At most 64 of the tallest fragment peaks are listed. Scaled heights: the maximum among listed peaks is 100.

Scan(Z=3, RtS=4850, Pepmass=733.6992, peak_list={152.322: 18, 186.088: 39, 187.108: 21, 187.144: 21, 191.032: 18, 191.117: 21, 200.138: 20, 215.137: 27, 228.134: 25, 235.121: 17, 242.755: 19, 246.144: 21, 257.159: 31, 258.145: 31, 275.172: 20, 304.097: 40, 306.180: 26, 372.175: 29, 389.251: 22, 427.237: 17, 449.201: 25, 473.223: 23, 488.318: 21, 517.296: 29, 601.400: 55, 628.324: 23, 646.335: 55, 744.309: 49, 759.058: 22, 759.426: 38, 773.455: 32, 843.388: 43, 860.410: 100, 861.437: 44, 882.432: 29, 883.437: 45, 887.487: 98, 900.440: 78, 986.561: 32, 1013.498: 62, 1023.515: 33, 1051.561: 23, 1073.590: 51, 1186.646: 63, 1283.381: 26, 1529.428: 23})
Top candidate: (+42.01)-AGQSDKDVK(+42.01)YYTLEEIQK 0.45 or AGQSDK(+42.01)DVK(+42.01)YYTLEEIQK 0.45
The site of the modification is ambiguous.
Protein: Cytochrome b5 (Cyb5a, P56395)
Location: 2-19
Organism: Mus musculus
Explained peaks under the best match:
275.17,y2
517.30,y4
646.34,y5
759.43,y6
744.31,b7
843.39,b8
1013.50,b9
258.15,y2-17
628.32,y5-18
372.18,LEE internal
473.22,TLEE internal
Apparently also in the isolation window: VAGMAKPNMIISVNGDLVTIR, charge 3, m/z 733.74; its peaks: b3 228.13, y3 389.25, y4 488.32, y7 773.46, b9 900.44, y9 986.56, y10 1073.59

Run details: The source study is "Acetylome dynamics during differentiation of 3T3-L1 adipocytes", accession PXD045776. The biological source of the sample is Mus musculus. Sample details: strain: 3T3-L1; material: differentiating adipocyte cells; extract: acetyl-lysine peptide immunoaffinity enrichment. Digestion enzyme: trypsin. Spectra from Q Exactive HF.